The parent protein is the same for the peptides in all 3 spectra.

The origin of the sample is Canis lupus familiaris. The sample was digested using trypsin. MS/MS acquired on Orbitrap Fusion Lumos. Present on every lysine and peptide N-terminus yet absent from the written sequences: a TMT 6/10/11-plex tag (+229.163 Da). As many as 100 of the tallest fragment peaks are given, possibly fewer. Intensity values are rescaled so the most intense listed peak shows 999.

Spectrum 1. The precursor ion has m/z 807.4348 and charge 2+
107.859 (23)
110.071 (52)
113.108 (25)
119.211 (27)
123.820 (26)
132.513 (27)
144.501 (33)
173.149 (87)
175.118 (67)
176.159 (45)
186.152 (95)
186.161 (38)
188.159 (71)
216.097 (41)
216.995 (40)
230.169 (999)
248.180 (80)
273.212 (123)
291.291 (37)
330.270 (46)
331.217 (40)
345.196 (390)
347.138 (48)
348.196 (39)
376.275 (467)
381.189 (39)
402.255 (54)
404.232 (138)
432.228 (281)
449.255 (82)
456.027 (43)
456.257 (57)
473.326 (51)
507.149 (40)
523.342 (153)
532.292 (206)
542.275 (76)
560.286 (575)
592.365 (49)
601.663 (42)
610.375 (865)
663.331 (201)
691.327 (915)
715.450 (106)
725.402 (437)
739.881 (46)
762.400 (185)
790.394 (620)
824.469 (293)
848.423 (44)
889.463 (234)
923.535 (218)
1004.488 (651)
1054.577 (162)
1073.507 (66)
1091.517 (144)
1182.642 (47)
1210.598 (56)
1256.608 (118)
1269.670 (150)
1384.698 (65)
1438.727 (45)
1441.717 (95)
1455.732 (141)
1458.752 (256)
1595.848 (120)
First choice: DSQMVVDSFK
Confidence: very high, 99%
Alternatives: nothing close
Explained peaks: 216.097 int SQ; 230.169 whole tag; 345.196 b1; 347.138 int SQM; 376.275 y1; 404.232 a2; 432.228 b2; 523.342 y2; 532.292 a3; 542.275 b3-H2O; 560.286 b3; 592.365 y3-H2O; 610.375 y3; 663.331 a4; 691.327 b4; 725.402 y4; 762.400 a5; 790.394 b5; 824.469 y5; 889.463 b6; 923.535 y6; 1004.488 b7; 1054.577 y7; 1073.507 b8-H2O; 1091.517 b8; 1182.642 y8; 1269.670 y9

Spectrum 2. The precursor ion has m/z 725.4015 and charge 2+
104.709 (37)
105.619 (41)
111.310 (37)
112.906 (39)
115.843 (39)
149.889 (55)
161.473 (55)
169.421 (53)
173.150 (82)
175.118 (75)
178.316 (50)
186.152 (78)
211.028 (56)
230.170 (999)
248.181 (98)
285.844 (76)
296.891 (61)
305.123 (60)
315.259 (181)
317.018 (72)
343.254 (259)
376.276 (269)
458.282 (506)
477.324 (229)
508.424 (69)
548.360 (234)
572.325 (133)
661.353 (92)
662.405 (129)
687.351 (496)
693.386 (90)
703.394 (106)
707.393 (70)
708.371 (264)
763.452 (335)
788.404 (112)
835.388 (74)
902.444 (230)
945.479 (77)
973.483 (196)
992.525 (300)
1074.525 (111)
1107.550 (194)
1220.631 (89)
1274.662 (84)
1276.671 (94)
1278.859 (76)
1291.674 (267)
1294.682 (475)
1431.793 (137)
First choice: LDNDTNATK
Confidence: very high, 99%
Alternatives: nothing close
Explained peaks: 230.170 whole tag; 315.259 a1; 343.254 b1; 376.276 y1; 458.282 b2; 477.324 y2; 548.360 y3; 572.325 b3; 662.405 y4; 687.351 b4; 763.452 y5; 788.404 b5; 902.444 b6; 945.479 a7; 973.483 b7; 992.525 y7; 1074.525 b8; 1107.550 y8

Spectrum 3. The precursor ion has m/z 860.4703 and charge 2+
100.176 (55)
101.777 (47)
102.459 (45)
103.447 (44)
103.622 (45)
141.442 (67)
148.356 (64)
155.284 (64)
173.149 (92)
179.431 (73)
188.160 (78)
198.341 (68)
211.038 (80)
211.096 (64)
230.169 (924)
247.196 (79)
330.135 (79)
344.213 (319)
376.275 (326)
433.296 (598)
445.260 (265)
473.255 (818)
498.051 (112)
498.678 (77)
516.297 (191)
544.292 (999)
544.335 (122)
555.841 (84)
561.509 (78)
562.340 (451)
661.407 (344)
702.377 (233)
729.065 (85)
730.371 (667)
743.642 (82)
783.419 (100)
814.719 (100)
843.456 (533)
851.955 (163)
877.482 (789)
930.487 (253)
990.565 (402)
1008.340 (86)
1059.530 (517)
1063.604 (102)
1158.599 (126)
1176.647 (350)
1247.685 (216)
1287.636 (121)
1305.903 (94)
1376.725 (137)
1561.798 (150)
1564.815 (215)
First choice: NEAWLSEVEGK
Confidence: very high, 99%
Alternatives: nothing close
Explained peaks: 230.169 whole tag; 344.213 b1; 376.275 y1; 433.296 y2; 445.260 a2; 473.255 b2; 516.297 a3; 544.292 b3; 562.340 y3; 661.407 y4; 702.377 a4; 730.371 b4; 843.456 b5; 851.955 p-NH3^2+; 877.482 y6; 930.487 b6; 990.565 y7; 1059.530 b7; 1158.599 b8; 1176.647 y8; 1247.685 y9; 1287.636 b9; 1376.725 y10

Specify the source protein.
Formin-binding protein 1-like (FNBP1L, A0A8I3NIE0).

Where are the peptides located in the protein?
LDNDTNATK (157-165), DSQMVVDSFK (263-272), NEAWLSEVEGK (468-478).

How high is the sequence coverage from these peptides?
Residues covered: 30; residues in the protein: 609; coverage: 5%.